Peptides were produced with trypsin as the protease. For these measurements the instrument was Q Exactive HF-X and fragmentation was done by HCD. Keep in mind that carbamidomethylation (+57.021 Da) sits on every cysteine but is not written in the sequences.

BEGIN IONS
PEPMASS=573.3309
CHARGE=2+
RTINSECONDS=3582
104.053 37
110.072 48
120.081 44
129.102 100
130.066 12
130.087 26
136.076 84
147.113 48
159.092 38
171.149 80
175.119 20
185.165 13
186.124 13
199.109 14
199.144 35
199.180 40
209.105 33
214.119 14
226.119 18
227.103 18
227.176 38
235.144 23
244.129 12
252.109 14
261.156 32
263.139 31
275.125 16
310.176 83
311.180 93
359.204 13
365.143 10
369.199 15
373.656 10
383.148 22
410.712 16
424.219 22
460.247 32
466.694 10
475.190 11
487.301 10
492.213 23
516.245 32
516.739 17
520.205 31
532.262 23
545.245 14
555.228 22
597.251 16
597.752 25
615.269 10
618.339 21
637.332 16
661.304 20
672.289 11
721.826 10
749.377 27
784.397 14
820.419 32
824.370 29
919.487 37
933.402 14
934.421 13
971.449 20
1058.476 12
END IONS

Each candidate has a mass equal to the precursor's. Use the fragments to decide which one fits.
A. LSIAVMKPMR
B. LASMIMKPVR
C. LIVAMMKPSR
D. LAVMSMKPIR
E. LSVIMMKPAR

Final answer: C, LIVAMMKPSR. In terms of matched b and y ions, the counts are 1 for A, 1 for B, 10 for C, 1 for D and 1 for E.

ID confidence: 99%
Marked peaks: 104.05 [imm. M]; 175.12 [y1]; 199.18 [a2]; 227.18 [b2]; 359.20 [y3]; 410.71 [y7++]; 460.25 [y8++]; 487.30 [y4]; 618.34 [y5]; 749.38 [y6]; 820.42 [y7]; 919.49 [y8]
Likely also present: MNHHPEWFNVYNK (3+, m/z 572.60): 147.11 [y1]; 261.16 [y2]; 383.15 [b3]; 424.22 [y3]; 520.21 [b4]; 637.33 [y5]; 784.40 [y6]